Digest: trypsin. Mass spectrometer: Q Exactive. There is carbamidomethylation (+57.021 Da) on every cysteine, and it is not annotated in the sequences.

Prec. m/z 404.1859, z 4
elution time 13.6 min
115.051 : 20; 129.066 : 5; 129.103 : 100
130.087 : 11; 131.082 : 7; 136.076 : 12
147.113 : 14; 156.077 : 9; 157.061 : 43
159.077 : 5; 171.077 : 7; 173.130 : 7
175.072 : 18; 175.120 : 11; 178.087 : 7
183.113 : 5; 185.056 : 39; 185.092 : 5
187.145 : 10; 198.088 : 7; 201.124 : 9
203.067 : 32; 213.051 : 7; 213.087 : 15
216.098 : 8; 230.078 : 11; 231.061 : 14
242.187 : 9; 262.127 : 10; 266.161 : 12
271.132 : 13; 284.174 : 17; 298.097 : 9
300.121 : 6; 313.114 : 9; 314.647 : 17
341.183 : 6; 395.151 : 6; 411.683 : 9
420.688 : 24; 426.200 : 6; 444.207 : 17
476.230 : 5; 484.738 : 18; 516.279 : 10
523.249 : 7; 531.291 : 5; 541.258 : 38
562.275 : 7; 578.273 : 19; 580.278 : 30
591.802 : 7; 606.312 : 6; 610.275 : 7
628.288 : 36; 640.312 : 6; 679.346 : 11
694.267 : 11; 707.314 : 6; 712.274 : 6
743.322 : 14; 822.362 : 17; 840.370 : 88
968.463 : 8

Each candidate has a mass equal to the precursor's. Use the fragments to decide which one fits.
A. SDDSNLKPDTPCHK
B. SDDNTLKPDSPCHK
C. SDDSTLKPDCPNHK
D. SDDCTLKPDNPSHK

B; SDDNTLKPDSPCHK.

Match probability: 99%
What each peak is: y1-H2O at 129.103, y1-NH3 at 130.087, y1 at 147.113, a2 at 175.072, b2-H2O at 185.056, internal-SP at 185.092, internal-NT-H2O at 198.088, b2 at 203.067, internal-PD at 213.087, internal-NT at 216.098, internal-DN at 230.078, internal-DD at 231.061, internal-LK at 242.187, y2-H2O at 266.161, y4 2+ at 271.132, y2 at 284.174, internal-CH at 298.097, internal-PDS at 300.121, y5 2+ at 314.647, internal-KPD at 341.183, internal-PCH at 395.151, y7-H2O 2+ at 411.683, y7 2+ at 420.688, y3 at 444.207, y8 2+ at 484.738, y4-H2O at 523.249, y4 at 541.258, y10 2+ at 591.802, y5-H2O at 610.275, y5 at 628.288, y11-NH3 2+ at 640.312, internal-PDSPCH at 694.267, y6 at 743.322, y7-H2O at 822.362, y7 at 840.370, y8 at 968.463